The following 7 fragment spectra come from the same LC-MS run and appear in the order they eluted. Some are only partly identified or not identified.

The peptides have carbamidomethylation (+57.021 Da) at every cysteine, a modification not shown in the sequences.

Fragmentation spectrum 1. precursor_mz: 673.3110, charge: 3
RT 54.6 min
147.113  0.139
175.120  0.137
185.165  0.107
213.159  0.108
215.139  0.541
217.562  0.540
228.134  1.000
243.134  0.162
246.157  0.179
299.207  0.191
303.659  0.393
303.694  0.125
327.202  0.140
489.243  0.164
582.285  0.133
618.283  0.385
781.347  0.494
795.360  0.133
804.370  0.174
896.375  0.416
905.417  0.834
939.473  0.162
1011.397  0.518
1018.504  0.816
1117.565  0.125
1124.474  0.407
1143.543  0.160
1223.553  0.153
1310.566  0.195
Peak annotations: a2 (215.139), y8 (1011.397), y6 (781.347), y7 (896.375), y9 (1124.474), y5 (618.283), y11 (1310.566), y2 (246.157), y4 (489.243), b2 (243.134), y10 (1223.553), y1 (175.120), b7 (795.360), int. VL (213.159), int. VL-CO (185.165)
Peptide call: LEQEAHSVLDDYENQ[Deamidated]AR, probability 60%; LEQEAHSVLDDYEN[Deamidated]QAR, probability 40%

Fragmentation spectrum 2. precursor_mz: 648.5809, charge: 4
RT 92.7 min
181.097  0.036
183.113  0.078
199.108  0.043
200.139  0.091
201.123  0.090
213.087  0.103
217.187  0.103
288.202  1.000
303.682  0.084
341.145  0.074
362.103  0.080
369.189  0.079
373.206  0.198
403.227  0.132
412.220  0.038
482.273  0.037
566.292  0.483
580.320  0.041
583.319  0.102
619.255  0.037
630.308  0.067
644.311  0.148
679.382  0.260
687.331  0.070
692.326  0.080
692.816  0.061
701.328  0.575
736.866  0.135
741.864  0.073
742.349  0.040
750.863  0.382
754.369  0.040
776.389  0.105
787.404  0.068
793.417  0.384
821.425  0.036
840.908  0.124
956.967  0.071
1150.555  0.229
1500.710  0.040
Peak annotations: y2 (288.202), b12++ (701.328), y4 (566.292), y6 (793.417), b13++ (750.863), y5 (679.382), b10 (1150.555), b11++ (644.311), y3 (403.227), b15-H2O++ (840.908), y6-NH3 (776.389), int. PD (213.087), b5 (583.319), int. TV (201.123), b12-H2O++ (692.326), b3 (369.189), int. TV-H2O (183.113), b13-H2O++ (741.864), b7 (787.404), b12-NH3++ (692.816), int. PT (199.108), b13 (1500.710), b13-NH3++ (742.349), int. NVPT (412.220), b4 (482.273), int. PT-H2O (181.097)
Peptide call: RPDLTFGTFDHNVPTVNIYDIR picked at isotope +1, probability 99%
Molecular formula: C117H176N32O35 | Residues the ladder does not order: R1-D3, F6-G7, T8-D10, P14-V16, I21-R22

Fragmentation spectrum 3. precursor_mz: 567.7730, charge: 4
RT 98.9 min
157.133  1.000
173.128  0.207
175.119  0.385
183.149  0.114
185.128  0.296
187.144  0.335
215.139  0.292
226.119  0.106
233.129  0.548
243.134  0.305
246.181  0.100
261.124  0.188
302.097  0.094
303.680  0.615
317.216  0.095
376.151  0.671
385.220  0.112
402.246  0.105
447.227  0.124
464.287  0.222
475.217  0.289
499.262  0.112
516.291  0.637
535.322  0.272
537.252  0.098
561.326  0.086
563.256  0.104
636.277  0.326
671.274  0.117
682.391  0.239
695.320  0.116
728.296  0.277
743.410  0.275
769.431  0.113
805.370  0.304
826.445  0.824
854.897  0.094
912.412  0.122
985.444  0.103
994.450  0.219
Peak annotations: a2 (157.133), int. PYD (376.151), y4 (516.291), y1 (175.119), y11++ (636.277), y14++ (805.370), b2 (185.128), int. PYDV (475.217), y6 (743.410), y16++ (912.412), y4-NH3 (499.262), y3-NH3 (385.220), y3 (402.246), y17-NH3++ (985.444), y15++ (854.897)
Peptide call: AIPYDVPQIGFGNDNINNLR and a calcium ion in place of two protons (+37.947 Da), position not fixed by the fragments, probability 40%

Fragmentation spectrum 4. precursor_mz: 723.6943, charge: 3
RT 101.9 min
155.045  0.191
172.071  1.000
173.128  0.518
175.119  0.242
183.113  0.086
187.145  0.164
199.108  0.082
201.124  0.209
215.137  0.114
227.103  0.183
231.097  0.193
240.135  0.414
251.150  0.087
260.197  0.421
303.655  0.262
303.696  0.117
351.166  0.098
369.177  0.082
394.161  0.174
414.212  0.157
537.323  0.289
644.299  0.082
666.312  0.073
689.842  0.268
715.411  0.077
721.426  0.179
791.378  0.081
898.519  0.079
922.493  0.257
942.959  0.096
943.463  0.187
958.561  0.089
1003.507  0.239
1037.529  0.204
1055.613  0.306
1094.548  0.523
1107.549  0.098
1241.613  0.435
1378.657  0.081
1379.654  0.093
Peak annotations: b2 (172.071), y11 (1094.548), y12 (1241.613), y2 (260.197), y13++ (689.842), y9 (922.493), y10 (1037.529), int. TE (231.097), b2-NH3 (155.045), y17++ M+1 (943.463), y7 (721.426), int. TEY (394.161), y3++ (187.145), int. YLH (414.212), int. IT (215.137), y17++ (942.959), y13 M+1 (1379.654), int. LH (251.150), b4-NH3 (369.177), y13 (1378.657), b7 (791.378)
Peptide call: GNITEYLHFGN[Deamidated]SNGGSFILK, probability 85%; GNITEYLHFGNSN[Deamidated]GGSFILK, probability 15%
Molecular formula: C98H145N25O31 | Residues the ladder does not order: G1-N2, T4-L7, S12-N13, G14-F17, L19-K20

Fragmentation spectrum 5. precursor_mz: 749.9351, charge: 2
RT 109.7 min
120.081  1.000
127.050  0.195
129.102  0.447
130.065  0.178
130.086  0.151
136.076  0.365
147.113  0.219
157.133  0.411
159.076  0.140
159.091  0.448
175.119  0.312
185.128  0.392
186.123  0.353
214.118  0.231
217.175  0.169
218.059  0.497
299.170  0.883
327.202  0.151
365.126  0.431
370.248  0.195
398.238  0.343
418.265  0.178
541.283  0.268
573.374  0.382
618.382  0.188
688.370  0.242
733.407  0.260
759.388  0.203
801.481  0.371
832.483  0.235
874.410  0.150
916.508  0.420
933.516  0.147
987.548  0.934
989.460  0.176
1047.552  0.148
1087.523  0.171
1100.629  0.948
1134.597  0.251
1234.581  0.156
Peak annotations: y10 (1100.629), y9 (987.548), b3 (299.170), y8 (916.508), a2 (157.133), b2 (185.128), y5 (573.374), y7 (801.481), int. NV-CO (186.123), b4 (398.238), y1 (175.119), int. NV (214.118), int. INV (327.202)
Peptide call: AINVLADLDIVSVR picked at isotope +1, probability 99%
Molecular formula: C66H116N18O21 | Residues the ladder does not order: A1-I2, L8-D9, I10-V13

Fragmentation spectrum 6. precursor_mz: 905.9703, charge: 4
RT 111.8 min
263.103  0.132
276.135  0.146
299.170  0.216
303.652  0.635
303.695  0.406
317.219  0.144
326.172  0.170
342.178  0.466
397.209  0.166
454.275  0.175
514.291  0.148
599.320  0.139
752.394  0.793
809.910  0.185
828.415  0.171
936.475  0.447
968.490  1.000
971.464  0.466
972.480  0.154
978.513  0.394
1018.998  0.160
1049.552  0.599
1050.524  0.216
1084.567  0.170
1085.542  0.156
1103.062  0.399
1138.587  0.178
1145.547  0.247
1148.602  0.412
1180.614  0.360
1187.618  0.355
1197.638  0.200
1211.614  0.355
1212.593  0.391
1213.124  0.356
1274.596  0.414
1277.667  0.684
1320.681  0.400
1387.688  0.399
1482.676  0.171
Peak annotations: y18++ (968.490), y14++ (752.394), b9 (971.464), y21++ (1103.062), b11-NH3 (1180.614), y9+++ (299.170), b11 (1197.638), y15++ (809.910), y22++ (1138.587), y4 (454.275), b10 (1084.567), b3-H2O (326.172), b4-H2O (397.209), b5 (514.291), int. FAG (276.135), y3 (317.219)
Peptide call: LETAVVENDLIFAGLVGM[Oxidation]IDPERPEAAEAVHVAK picked at isotope +1, probability 90%
Molecular formula: C160H259N41O52S | Residues the ladder does not order: L1-V5, V6-D9, G14-V16, G17-I19, P21-E25, A26-V30, V32-K34

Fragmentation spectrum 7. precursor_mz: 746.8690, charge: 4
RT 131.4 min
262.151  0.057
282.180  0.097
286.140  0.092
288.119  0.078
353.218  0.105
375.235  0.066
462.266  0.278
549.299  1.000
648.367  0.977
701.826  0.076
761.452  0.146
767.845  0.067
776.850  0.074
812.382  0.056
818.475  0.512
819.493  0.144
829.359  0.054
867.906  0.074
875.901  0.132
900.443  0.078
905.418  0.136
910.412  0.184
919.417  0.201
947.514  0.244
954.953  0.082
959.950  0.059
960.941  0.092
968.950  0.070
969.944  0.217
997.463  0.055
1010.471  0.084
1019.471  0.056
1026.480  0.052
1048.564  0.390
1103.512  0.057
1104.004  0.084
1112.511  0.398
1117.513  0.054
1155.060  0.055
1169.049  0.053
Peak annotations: y5 (549.299), y6 (648.367), y8 (818.475), y10 (1048.564), y4 (462.266), y9 (947.514), y7 (761.452), int. PAIA (353.218), int. PAI (282.180), b3 (286.140), int. TEG (288.119), y3 (375.235), y2 (262.151), y22++ (1117.513)
Peptide call: VGEPAIAIGSPLGSDYANSVTEGIVSSLSR and a calcium ion in place of two protons (+37.947 Da), position not fixed by the fragments, probability 40%

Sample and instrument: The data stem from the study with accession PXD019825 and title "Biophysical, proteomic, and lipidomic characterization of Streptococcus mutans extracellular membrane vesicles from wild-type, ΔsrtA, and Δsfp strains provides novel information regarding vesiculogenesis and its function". The biological source of the sample is Streptococcus mutans serotype C. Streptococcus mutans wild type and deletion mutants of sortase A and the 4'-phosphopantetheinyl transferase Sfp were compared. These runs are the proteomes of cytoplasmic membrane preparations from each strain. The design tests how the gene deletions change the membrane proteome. The protease here was trypsin. For these measurements the instrument was Q Exactive HF.